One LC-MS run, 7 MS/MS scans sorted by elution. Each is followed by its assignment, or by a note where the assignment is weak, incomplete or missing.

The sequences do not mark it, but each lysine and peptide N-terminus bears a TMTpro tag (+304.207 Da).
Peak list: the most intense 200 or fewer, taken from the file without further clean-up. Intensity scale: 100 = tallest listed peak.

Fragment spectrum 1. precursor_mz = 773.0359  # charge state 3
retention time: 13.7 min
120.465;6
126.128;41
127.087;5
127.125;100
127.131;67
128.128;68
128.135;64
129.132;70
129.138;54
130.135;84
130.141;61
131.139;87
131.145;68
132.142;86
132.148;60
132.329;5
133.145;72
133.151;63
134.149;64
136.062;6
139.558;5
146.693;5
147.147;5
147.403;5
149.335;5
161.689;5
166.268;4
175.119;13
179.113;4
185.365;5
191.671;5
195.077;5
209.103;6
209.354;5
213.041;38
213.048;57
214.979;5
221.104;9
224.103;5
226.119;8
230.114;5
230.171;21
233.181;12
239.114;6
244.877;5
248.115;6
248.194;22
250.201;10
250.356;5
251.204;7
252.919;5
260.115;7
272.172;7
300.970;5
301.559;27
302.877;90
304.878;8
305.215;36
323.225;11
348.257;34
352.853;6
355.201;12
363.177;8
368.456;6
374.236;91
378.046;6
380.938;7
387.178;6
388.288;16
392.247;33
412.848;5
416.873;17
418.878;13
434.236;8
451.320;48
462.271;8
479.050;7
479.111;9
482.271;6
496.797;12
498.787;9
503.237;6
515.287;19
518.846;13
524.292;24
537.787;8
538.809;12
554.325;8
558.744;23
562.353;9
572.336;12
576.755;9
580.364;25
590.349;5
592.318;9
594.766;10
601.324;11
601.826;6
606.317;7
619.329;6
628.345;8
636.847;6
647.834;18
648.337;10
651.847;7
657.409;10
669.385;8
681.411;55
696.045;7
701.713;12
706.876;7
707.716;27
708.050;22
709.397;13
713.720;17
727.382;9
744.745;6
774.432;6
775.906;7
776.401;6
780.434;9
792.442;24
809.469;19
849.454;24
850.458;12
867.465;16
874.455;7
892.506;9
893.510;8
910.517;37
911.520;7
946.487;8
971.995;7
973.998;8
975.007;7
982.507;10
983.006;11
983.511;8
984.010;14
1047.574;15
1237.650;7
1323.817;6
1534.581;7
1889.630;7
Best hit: SPT[Phospho]HAS[Phospho]PQHTQTEK [65%]; S[Phospho]PTHAS[Phospho]PQHTQTEK [30%]
Organism: Mus musculus
Ions assigned (first sequence):
- 127.125: reporter ion
- 131.139: reporter ion
- 132.142: reporter ion
- 130.135: reporter ion
- 133.145: reporter ion
- 129.132: reporter ion
- 128.128: reporter ion
- 131.145: reporter ion
- 127.131: reporter ion
- 134.149: reporter ion
- 128.135: reporter ion
- 133.151: reporter ion
- 130.141: reporter ion
- 132.148: reporter ion
- 681.411: y3
- 129.138: reporter ion
- 451.320: y1
- 126.128: reporter ion
- 910.517: y5
- 305.215: whole tag
- 392.247: b1
- 580.364: y2
- 524.292: y6++
- 792.442: y4-NH3
- 809.469: y4
- 515.287: y6-H2O++
- 1047.574: y6
- 709.397: b4-H3PO4
- 355.201: b4-H3PO4++
- 572.336: b3-H3PO4
- 562.353: y2-H2O
- 780.434: b5-H3PO4
- 892.506: y5-H2O
- 363.177: int. PQH
- 893.510: y5-H2O isotope
- 706.876: y10-H3PO4++
- 911.520: y5 isotope
- 636.847: y8++

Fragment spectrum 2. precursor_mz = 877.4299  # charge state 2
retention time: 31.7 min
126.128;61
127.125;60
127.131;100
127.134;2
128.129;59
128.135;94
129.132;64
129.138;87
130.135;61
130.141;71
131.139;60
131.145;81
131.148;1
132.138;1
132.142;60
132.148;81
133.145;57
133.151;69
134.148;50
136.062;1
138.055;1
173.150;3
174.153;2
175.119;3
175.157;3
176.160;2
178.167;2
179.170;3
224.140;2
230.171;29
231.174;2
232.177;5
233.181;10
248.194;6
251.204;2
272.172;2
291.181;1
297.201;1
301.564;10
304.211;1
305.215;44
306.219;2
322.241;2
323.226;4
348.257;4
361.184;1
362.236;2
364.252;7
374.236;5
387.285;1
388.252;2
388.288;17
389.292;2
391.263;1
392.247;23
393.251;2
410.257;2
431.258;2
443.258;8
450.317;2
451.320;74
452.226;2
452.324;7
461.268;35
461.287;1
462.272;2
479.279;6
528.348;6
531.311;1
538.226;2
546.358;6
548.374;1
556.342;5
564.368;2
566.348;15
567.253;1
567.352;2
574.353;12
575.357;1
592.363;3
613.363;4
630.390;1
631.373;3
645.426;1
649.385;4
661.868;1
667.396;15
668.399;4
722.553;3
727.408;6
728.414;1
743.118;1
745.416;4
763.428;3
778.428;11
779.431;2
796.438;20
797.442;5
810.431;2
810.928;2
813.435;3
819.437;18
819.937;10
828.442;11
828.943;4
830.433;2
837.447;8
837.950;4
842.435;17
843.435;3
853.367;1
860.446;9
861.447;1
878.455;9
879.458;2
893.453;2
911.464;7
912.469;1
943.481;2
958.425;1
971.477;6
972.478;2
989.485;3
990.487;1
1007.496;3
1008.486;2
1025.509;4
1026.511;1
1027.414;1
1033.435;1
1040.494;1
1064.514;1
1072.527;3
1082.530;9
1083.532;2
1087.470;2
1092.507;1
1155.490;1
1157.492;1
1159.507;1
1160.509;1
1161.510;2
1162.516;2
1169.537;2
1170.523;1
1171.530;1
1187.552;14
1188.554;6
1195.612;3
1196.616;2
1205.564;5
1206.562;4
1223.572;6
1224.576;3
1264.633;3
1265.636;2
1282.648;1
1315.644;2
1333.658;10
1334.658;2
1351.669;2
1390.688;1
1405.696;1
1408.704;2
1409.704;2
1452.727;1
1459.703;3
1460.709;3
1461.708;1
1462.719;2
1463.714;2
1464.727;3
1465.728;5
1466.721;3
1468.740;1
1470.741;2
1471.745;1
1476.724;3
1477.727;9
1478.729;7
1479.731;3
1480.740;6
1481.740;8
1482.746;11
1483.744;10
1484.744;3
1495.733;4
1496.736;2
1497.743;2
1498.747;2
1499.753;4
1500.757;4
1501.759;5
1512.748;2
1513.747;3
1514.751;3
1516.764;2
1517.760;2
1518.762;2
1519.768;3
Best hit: SS[Phospho]LGNDETDK [99%]
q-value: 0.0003
Organism: Mus musculus
Ions assigned:
- 127.131: reporter ion
- 128.135: reporter ion
- 129.138: reporter ion
- 132.148: reporter ion
- 131.145: reporter ion
- 451.320: y1
- 130.141: reporter ion
- 133.151: reporter ion
- 129.132: reporter ion
- 130.135: reporter ion
- 126.128: reporter ion
- 132.142: reporter ion
- 127.125: reporter ion
- 131.139: reporter ion
- 128.129: reporter ion
- 133.145: reporter ion
- 134.148: reporter ion
- 305.215: whole tag
- 461.268: b2-H3PO4
- 392.247: b1
- 796.438: y4
- 667.396: y3
- 566.348: y2
- 574.353: b3-H3PO4
- 778.428: y4-H2O
- 828.442: precursor-H3PO4++
- 1082.530: y7
- 860.446: b6-H3PO4
- 452.324: y1 isotope
- 911.464: y5
- 364.252: a1
- 1205.564: b9-H3PO4
- 797.442: y4 isotope
- 828.943: precursor-H3PO4++ isotope
- 668.399: y3 isotope
- 649.385: y3-H2O
- 1025.509: y6
- 745.416: b5-H3PO4
- 1206.562: b9-H3PO4 isotope
- 1264.633: y9-H3PO4
- 1195.612: y8
- 989.485: b7-H3PO4
- 631.373: b4-H3PO4
- 1007.496: y6-H2O
- 1083.532: y7 isotope
- 779.431: y4-H2O isotope
- 1008.486: y6-NH3
- 462.272: b2-H3PO4 isotope
- 393.251: b1 isotope
- 1196.616: y8 isotope
- 893.453: y5-H2O
- 1087.470: b7
- 567.352: y2 isotope
- 127.134: reporter ion
- 306.219: whole tag isotope
- 1265.636: y9-H3PO4 isotope
- 912.469: y5 isotope
- 861.447: b6-H3PO4 isotope
- 990.487: b7-H3PO4 isotope
- 131.148: reporter ion
- 958.425: b6
- 132.138: reporter ion
- 1026.511: y6 isotope
- 575.357: b3-H3PO4 isotope
- 1064.514: y7-H2O

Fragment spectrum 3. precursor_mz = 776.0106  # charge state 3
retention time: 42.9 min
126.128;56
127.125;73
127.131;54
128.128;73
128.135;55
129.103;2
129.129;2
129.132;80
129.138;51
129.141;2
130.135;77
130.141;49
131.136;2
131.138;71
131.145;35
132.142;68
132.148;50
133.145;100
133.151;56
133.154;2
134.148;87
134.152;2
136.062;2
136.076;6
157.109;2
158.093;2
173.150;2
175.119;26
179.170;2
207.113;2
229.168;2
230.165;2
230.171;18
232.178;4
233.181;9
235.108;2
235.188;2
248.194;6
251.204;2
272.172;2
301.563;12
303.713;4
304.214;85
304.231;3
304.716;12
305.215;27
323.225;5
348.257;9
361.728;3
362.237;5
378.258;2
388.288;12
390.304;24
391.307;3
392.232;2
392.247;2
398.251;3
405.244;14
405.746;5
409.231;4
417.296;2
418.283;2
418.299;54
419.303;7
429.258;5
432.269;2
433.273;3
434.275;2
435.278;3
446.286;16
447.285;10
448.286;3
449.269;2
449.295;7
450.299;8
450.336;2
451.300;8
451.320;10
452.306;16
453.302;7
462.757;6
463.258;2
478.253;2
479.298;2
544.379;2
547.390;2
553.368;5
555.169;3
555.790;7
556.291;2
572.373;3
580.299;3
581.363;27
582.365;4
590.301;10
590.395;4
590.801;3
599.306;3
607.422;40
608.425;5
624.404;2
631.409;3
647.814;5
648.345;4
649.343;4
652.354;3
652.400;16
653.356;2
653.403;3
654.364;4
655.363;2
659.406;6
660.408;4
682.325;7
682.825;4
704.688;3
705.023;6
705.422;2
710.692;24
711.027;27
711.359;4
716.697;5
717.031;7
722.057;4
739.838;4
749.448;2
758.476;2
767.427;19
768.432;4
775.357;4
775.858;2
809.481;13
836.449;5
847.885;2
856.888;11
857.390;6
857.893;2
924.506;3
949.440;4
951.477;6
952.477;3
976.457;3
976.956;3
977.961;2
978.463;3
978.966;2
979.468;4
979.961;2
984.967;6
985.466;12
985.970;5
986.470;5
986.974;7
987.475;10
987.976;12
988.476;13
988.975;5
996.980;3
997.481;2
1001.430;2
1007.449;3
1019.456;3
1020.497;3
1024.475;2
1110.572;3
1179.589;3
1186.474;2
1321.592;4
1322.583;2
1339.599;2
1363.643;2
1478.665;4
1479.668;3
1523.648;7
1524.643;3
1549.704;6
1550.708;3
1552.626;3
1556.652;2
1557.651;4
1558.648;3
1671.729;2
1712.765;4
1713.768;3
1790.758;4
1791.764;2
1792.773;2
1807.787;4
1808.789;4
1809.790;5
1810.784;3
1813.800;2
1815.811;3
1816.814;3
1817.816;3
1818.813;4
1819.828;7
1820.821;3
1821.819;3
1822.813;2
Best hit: LYADS[Phospho]DS[Phospho]GEDSDKR [99%]
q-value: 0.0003
Organism: Mus musculus
Ions assigned:
- 133.145: reporter ion
- 134.148: reporter ion
- 304.214: y2++
- 129.132: reporter ion
- 130.135: reporter ion
- 127.125: reporter ion
- 128.128: reporter ion
- 131.138: reporter ion
- 132.142: reporter ion
- 126.128: reporter ion
- 133.151: reporter ion
- 128.135: reporter ion
- 418.299: b1
- 127.131: reporter ion
- 129.138: reporter ion
- 132.148: reporter ion
- 130.141: reporter ion
- 607.422: y2
- 131.145: reporter ion
- 305.215: whole tag
- 581.363: b2
- 175.119: y1
- 390.304: a1
- 767.427: b4
- 652.400: b3
- 405.244: y4++
- 809.481: y4
- 304.716: y2++ isotope
- 590.301: y8-H3PO4++
- 555.790: y7++
- 419.303: b1 isotope
- 951.477: b6-H3PO4
- 462.757: y5++
- 136.076: Y immonium
- 553.368: a2
- 405.746: y4++ isotope
- 647.814: y9-H3PO4++
- 836.449: b5-H3PO4
- 608.425: y2 isotope
- 768.432: b4 isotope
- 582.365: b2 isotope
- 590.395: y2-NH3
- 1179.589: y8-H3PO4
- 391.307: a1 isotope
- 361.728: y3++
- 952.477: b6-H3PO4 isotope
- 590.801: y8-H3PO4++ isotope
- 653.403: b3 isotope
- 1110.572: y7
- 924.506: y5
- 157.109: y1-H2O
- 556.291: y7++ isotope
- 158.093: y1-NH3
- 207.113: int. YA-CO
- 235.108: int. YA
- 134.152: reporter ion
- 705.422: y3-NH3
- 463.258: y5++ isotope
- 131.136: reporter ion
- 129.129: reporter ion
- 624.404: a3
- 133.154: reporter ion
- 129.141: reporter ion

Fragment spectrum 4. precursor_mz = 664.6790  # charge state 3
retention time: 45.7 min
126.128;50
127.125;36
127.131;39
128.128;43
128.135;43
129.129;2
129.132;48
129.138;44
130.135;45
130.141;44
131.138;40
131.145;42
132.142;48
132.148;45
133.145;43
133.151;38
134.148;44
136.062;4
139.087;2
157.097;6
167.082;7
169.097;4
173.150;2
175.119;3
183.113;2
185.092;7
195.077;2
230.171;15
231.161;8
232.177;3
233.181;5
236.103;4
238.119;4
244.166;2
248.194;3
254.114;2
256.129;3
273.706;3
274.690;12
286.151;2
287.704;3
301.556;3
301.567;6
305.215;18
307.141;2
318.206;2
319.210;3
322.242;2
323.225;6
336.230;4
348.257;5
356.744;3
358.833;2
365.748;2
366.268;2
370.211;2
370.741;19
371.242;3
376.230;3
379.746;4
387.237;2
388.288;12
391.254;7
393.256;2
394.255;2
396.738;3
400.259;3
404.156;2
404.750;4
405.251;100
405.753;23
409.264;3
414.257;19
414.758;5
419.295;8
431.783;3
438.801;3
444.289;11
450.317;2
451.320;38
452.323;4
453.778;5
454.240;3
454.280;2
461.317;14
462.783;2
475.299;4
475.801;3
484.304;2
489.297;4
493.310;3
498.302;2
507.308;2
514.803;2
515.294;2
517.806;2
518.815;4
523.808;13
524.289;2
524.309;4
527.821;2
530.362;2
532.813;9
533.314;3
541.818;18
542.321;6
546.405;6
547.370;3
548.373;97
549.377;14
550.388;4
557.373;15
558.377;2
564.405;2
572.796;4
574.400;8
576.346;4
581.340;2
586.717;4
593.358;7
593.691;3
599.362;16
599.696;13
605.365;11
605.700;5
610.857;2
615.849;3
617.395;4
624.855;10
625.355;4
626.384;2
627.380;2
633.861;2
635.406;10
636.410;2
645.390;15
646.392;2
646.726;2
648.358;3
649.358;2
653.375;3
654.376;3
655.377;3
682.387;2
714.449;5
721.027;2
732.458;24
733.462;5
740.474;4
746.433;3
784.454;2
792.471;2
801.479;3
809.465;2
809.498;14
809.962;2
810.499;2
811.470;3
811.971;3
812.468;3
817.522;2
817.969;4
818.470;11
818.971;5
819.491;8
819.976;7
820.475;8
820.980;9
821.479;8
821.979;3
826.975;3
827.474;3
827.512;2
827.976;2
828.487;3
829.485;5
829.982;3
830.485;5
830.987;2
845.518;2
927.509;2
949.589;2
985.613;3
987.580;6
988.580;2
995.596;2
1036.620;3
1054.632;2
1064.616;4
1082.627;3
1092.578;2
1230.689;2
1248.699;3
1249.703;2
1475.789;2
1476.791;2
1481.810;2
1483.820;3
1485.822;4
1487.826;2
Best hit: RLPS[Phospho]S[Phospho]PASPSPK [95%]
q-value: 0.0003
Organism: Mus musculus
Ions assigned:
- 548.373: y2
- 126.128: reporter ion
- 132.142: reporter ion
- 129.132: reporter ion
- 130.135: reporter ion
- 132.148: reporter ion
- 134.148: reporter ion
- 130.141: reporter ion
- 129.138: reporter ion
- 128.128: reporter ion
- 133.145: reporter ion
- 128.135: reporter ion
- 131.145: reporter ion
- 131.138: reporter ion
- 127.131: reporter ion
- 451.320: y1
- 133.151: reporter ion
- 127.125: reporter ion
- 732.458: y4
- 370.741: b4-H3PO4++
- 305.215: whole tag
- 557.373: b2-NH3
- 549.377: y2 isotope
- 461.317: b1
- 274.690: y2++
- 635.406: y3
- 231.161: b1++
- 819.491: y5
- 574.400: b2
- 546.405: a2
- 987.580: y7
- 733.462: y4 isotope
- 714.449: y4-H2O
- 617.395: y3-H2O
- 336.230: b3++
- 452.323: y1 isotope
- 238.119: int. PAS-H2O
- 740.474: b4-H3PO4
- 454.240: b5-H3PO4++
- 371.242: b4-H3PO4++ isotope
- 801.479: y5-H2O
- 256.129: int. PAS
- 287.704: b2++
- 530.362: y2-H2O
- 558.377: b2-NH3 isotope
- 636.410: y3 isotope
- 988.580: y7 isotope
- 318.206: y3++
- 129.129: reporter ion

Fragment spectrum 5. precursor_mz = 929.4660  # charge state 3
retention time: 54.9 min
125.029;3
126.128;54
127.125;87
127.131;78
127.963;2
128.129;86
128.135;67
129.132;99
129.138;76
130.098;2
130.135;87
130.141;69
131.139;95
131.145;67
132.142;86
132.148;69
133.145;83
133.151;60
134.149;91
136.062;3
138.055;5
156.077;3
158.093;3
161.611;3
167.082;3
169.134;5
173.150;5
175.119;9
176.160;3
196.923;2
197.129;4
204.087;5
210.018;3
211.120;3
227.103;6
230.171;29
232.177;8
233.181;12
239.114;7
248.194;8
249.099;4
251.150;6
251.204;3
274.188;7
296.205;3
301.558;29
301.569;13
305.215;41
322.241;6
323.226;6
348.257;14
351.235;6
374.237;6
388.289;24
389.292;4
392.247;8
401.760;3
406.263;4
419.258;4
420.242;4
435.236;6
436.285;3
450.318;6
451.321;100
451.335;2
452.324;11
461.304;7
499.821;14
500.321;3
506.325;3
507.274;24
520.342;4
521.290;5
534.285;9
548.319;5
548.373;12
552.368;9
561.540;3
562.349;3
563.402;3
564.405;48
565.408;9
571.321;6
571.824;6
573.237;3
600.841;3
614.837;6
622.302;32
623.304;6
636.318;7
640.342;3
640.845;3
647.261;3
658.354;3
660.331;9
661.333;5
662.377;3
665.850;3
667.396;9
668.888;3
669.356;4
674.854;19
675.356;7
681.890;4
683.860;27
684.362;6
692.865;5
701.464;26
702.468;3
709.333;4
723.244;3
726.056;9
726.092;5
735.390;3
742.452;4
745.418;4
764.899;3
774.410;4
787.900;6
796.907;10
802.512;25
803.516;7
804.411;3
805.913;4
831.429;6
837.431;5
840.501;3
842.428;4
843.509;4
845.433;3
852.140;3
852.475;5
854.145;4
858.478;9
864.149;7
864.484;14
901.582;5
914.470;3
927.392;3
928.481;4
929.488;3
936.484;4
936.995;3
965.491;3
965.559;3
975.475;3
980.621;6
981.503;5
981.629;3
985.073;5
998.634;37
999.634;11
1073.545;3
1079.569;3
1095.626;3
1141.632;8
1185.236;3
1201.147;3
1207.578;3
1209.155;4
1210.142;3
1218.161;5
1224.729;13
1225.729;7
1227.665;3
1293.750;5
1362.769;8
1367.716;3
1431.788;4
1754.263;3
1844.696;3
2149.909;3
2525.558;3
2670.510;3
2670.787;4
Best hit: SDDSKSS[Phospho]S[Phospho]PEPVTHLK [95%]
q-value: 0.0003
Organism: Mus musculus
Ions assigned:
- 451.321: y1
- 129.132: reporter ion
- 131.139: reporter ion
- 134.149: reporter ion
- 130.135: reporter ion
- 127.125: reporter ion
- 128.129: reporter ion
- 132.142: reporter ion
- 133.145: reporter ion
- 127.131: reporter ion
- 129.138: reporter ion
- 130.141: reporter ion
- 132.148: reporter ion
- 128.135: reporter ion
- 131.145: reporter ion
- 133.151: reporter ion
- 126.128: reporter ion
- 564.405: y2
- 305.215: whole tag
- 998.634: y6
- 622.302: b3
- 701.464: y3
- 802.512: y4
- 507.274: b2
- 499.821: y6++
- 1224.729: y8
- 999.634: y6 isotope
- 452.324: y1 isotope
- 565.408: y2 isotope
- 1141.632: b5
- 392.247: b1
- 803.516: y4 isotope
- 1225.729: y8 isotope
- 980.621: y6-H2O
- 614.837: b6++
- 623.304: b3 isotope
- 571.824: b5++ isotope
- 351.235: y3++
- 571.321: b5++
- 435.236: int. PVTH
- 901.582: y5
- 1293.750: y9-H3PO4
- 548.319: int. PVTHL
- 661.333: int. PEPVTH
- 709.333: b4
- 981.629: y6-H2O isotope
- 500.321: y6++ isotope
- 401.760: y4++
- 702.468: y3 isotope

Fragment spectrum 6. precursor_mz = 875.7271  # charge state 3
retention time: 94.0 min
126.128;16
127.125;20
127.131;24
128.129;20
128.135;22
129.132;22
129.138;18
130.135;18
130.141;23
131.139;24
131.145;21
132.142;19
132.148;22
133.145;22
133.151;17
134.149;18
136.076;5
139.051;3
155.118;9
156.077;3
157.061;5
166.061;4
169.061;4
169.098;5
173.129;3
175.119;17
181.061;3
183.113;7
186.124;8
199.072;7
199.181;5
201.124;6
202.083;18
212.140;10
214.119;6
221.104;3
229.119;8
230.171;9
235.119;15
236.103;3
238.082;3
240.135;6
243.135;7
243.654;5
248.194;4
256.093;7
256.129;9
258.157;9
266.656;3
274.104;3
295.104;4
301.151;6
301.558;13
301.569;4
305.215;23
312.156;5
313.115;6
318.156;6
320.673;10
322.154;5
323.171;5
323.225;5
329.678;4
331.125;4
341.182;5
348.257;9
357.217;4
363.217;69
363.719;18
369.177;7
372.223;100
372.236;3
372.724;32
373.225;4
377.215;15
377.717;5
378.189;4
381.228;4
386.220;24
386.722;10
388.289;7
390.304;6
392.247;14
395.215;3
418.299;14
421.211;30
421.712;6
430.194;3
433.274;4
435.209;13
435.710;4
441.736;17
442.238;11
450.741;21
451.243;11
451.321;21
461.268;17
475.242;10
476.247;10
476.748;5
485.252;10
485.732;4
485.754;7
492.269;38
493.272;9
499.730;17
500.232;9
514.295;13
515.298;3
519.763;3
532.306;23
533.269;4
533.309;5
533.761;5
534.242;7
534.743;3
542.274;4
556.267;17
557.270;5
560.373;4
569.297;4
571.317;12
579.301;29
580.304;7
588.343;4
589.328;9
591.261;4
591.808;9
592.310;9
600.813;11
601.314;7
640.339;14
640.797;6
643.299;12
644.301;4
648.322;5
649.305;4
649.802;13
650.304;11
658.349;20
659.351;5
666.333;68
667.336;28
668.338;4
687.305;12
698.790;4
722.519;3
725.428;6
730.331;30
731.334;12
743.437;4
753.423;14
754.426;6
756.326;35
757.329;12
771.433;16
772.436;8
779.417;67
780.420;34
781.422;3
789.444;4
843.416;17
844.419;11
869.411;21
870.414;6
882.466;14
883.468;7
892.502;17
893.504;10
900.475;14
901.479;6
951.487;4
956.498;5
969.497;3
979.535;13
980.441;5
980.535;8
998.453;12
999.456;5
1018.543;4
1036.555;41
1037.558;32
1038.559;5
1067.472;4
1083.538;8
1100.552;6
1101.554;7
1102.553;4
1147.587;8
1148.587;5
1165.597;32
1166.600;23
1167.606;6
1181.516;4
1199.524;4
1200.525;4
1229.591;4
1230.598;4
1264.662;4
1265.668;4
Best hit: SS[Phospho]AGS[Phospho]LESNVEGSIISSPHM[Oxidation]R [95%]
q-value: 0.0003
Organism: Mus musculus
Ions assigned:
- 666.333: y6-CH4SO
- 779.417: y7-CH4SO
- 1036.555: y10-CH4SO
- 492.269: y4-CH4SO
- 756.326: b5-H3PO4
- 780.420: y7-CH4SO isotope
- 1165.597: y11-CH4SO
- 1037.558: y10-CH4SO isotope
- 730.331: y6
- 579.301: y5-CH4SO
- 667.336: y6-CH4SO isotope
- 127.131: reporter ion
- 131.139: reporter ion
- 130.141: reporter ion
- 1166.600: y11-CH4SO isotope
- 532.306: b3-H3PO4
- 305.215: whole tag
- 133.145: reporter ion
- 132.148: reporter ion
- 128.135: reporter ion
- 129.132: reporter ion
- 131.145: reporter ion
- 869.411: b6-H3PO4
- 128.129: reporter ion
- 127.125: reporter ion
- 132.142: reporter ion
- 129.138: reporter ion
- 134.149: reporter ion
- 130.135: reporter ion
- 892.502: y8-CH4SO
- 175.119: y1
- 556.267: y4
- 461.268: b2-H3PO4
- 843.416: y7
- 133.151: reporter ion
- 126.128: reporter ion
- 392.247: b1
- 979.535: y9-CH4SO
- 643.299: y5
- 731.334: y6 isotope
- 687.305: b4
- 757.329: b5-H3PO4 isotope
- 998.453: y18++
- 844.419: y7 isotope
- 893.504: y8-CH4SO isotope
- 258.157: y2-CH4SO
- 493.272: y4-CH4SO isotope
- 589.328: b4-H3PO4
- 980.535: y9-CH4SO isotope
- 580.304: y5-CH4SO isotope
- 1101.554: y10 isotope
- 870.414: b6-H3PO4 isotope
- 1167.606: y11-CH4SO 2nd isotope
- 1100.552: y10
- 322.154: y2
- 557.270: y4 isotope
- 1038.559: y10-CH4SO 2nd isotope
- 533.309: b3-H3PO4 isotope
- 956.498: y8
- 1102.553: y10 2nd isotope
- 1230.598: y11 isotope
- 1229.591: y11
- 668.338: y6-CH4SO 2nd isotope
- 1199.524: b9-H3PO4
- 1264.662: y12-CH4SO
- 1265.668: y12-CH4SO isotope
- 644.301: y5 isotope
- 1200.525: b9-H3PO4 isotope
- 781.422: y7-CH4SO 2nd isotope
- 395.215: y3-CH4SO

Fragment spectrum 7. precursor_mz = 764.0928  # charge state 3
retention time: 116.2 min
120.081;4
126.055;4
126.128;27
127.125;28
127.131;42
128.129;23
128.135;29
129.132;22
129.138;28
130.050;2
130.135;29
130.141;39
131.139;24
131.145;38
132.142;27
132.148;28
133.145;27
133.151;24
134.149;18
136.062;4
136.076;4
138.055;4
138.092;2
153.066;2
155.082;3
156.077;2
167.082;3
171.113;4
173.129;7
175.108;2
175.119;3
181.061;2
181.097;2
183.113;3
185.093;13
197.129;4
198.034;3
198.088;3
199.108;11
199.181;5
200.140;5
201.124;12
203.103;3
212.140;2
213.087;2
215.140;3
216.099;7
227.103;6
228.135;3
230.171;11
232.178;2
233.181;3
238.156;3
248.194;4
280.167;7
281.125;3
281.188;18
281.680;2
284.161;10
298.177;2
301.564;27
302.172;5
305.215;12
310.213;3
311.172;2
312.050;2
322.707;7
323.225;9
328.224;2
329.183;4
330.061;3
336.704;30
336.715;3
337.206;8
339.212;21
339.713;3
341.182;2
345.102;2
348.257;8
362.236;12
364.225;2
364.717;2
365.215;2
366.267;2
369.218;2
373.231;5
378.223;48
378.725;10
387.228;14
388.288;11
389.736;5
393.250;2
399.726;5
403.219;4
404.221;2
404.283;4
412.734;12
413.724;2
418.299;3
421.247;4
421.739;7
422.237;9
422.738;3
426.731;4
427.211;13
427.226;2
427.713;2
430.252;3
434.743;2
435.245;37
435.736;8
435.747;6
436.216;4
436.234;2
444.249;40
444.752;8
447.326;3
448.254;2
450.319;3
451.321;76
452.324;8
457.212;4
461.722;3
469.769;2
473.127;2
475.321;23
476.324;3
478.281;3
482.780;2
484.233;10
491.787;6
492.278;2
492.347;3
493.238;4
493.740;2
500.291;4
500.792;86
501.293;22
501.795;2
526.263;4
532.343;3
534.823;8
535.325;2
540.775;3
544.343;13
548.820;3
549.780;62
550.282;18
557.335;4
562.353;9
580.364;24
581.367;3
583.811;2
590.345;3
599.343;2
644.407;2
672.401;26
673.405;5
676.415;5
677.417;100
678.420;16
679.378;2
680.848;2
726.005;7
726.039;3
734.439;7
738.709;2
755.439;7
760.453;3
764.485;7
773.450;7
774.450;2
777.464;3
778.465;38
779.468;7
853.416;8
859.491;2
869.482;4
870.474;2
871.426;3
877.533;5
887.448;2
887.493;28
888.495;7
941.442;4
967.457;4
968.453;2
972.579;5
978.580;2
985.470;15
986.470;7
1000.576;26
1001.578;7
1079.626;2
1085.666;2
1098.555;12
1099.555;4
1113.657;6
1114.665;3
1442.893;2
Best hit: GIS[Phospho]QTNLITTVTPEK [99%]
Ions assigned:
- 677.417: y3
- 451.321: y1
- 127.131: reporter ion
- 130.141: reporter ion
- 778.465: y4
- 131.145: reporter ion
- 128.135: reporter ion
- 130.135: reporter ion
- 887.493: b6-H3PO4
- 127.125: reporter ion
- 132.148: reporter ion
- 129.138: reporter ion
- 133.145: reporter ion
- 132.142: reporter ion
- 126.128: reporter ion
- 1000.576: b7-H3PO4
- 672.401: b4-H3PO4
- 133.151: reporter ion
- 131.139: reporter ion
- 580.364: y2
- 128.129: reporter ion
- 475.321: b2
- 129.132: reporter ion
- 339.212: y3++
- 134.149: reporter ion
- 678.420: y3 isotope
- 985.470: b6
- 544.343: b3-H3PO4
- 305.215: whole tag
- 362.236: b1
- 1098.555: b7
- 284.161: int. TTV-H2O
- 562.353: y2-H2O
- 853.416: b5-H2O
- 452.324: y1 isotope
- 1001.578: b7-H3PO4 isotope
- 773.450: b5-H3PO4
- 280.167: int. VTP-H2O
- 888.495: b6-H3PO4 isotope
- 986.470: b6 isotope
- 779.468: y4 isotope
- 1113.657: b8-H3PO4
- 389.736: y4++
- 302.172: int. TTV
- 877.533: y5
- 673.405: b4-H3PO4 isotope
- 967.457: b6-H2O
- 1099.555: b7 isotope
- 403.219: int. TTVT
- 329.183: int. TNL
- 310.213: int. LIT-H2O
- 476.324: b2 isotope
- 1114.665: b8-H3PO4 isotope
- 339.713: y3++ isotope
- 447.326: a2
- 581.367: y2 isotope
- 760.453: y4-H2O
- 871.426: b5
- 328.224: int. LIT
- 859.491: y13-H3PO4++
- 1079.626: y7
- 298.177: int. VTP
- 281.680: y2-H2O++
- 311.172: int. TNL-H2O
- 774.450: b5-H3PO4 isotope
- 968.453: b6-H2O isotope
- 978.580: y6

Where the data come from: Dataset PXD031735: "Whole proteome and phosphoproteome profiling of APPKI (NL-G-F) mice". Sample species: Mus musculus. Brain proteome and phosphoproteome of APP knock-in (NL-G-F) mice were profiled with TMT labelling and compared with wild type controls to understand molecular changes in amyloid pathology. Brains lysed, digested, labeled with 16 TMT tags and pooled; basic pH RP fractionation, 95% phosphopeptide enrichment and 5% whole proteome; nano-LC 2.5 h (proteome) or 4 h (phospho) gradient on Q Exactive HF. The sample: material: brain. Digest: trypsin. The mass spectrometer used was Q Exactive HF, with HCD as the fragmentation method.